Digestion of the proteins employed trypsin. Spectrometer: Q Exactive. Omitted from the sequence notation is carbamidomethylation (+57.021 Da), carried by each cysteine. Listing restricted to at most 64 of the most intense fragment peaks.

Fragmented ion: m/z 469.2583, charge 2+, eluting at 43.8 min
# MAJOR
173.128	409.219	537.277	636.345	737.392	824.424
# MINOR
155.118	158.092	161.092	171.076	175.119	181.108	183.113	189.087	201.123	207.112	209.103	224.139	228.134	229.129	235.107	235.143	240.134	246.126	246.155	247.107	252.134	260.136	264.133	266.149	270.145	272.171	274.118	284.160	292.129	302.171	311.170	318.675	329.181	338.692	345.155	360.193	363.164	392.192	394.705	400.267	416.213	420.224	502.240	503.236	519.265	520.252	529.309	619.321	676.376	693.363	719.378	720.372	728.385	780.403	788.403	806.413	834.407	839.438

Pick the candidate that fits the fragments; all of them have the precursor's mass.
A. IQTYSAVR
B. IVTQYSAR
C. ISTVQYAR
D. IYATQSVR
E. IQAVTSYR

C
Matched ions (b and y): 2 for A, 3 for B, 10 for C, 2 for D and 2 for E.

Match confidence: 99%
Ions assigned: 158.09 y1-17; 161.09 ST-28 internal; 171.08 ST-18 internal; 173.13 a2; 175.12 y1; 183.11 b2-18; 189.09 ST internal; 201.12 b2; 207.11 YA-28 internal; 228.13 VQ internal; 229.13 y2-17; 235.11 YA internal; 246.16 y2; 264.13 QY-28 internal; 284.16 b3-18; 292.13 QY internal; 302.17 b3; 311.17 TVQ-18 internal; 318.68 y5^2; 329.18 TVQ internal; 360.19 y6-18^2; 363.16 QYA internal; 392.19 y3-17; 409.22 y3; 416.21 STVQ internal; 519.27 y4-18; 520.25 y4-17; 537.28 y4; 619.32 y5-17; 636.35 y5; 719.38 y6-18; 720.37 y6-17; 737.39 y6; 806.41 y7-18; 824.42 y7